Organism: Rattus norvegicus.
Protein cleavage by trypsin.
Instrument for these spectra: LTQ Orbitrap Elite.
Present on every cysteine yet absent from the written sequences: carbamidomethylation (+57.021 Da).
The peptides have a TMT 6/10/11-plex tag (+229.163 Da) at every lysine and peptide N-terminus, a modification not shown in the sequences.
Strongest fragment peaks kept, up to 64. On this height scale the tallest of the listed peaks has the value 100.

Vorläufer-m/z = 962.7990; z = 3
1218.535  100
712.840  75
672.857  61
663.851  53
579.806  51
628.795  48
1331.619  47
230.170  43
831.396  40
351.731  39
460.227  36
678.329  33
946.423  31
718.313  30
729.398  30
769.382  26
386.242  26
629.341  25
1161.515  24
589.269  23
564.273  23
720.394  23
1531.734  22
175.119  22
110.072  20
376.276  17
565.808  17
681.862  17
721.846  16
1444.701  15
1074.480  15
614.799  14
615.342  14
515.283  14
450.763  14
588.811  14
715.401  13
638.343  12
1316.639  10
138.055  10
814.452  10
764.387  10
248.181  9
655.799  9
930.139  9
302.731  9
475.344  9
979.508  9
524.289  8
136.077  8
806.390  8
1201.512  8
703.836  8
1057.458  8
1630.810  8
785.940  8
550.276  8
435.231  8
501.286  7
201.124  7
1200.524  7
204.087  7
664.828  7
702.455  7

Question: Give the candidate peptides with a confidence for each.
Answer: KDS[+79.9663]EEEVSLLGSQDIEEGNNR (99%)

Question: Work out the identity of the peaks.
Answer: 175.119 is y1; 201.124 is int. SL; 230.170 is cleaved tag; 351.731 is b2(2+); 386.242 is b3-H3PO4(2+); 435.231 is b3(2+); 450.763 is b4-H3PO4(2+); 460.227 is y4; 515.283 is b5-H3PO4(2+); 564.273 is b5(2+); 579.806 is b6-H3PO4(2+); 589.269 is y5; 628.795 is b6(2+); 629.341 is b7-H3PO4(2+); 672.857 is b8-H3PO4(2+); 678.329 is b7(2+); 702.455 is b2; 712.840 is b8-H2O(2+); 718.313 is y6; 721.846 is b8(2+); 729.398 is b9-H3PO4(2+); 769.382 is b9-H2O(2+); 785.940 is b10-H3PO4(2+); 814.452 is b11-H3PO4(2+); 831.396 is y7; 930.139 is p-H3PO4(3+); 946.423 is y8; 979.508 is b14-H3PO4(2+); 1057.458 is y9-NH3; 1074.480 is y9; 1161.515 is y10; 1200.524 is y11-H2O; 1201.512 is y11-NH3; 1218.535 is y11; 1331.619 is y12; 1444.701 is y13; 1531.734 is y14; 1630.810 is y15

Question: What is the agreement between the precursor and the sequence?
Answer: Error +1.9 ppm vs. calculated m/z 962.7972.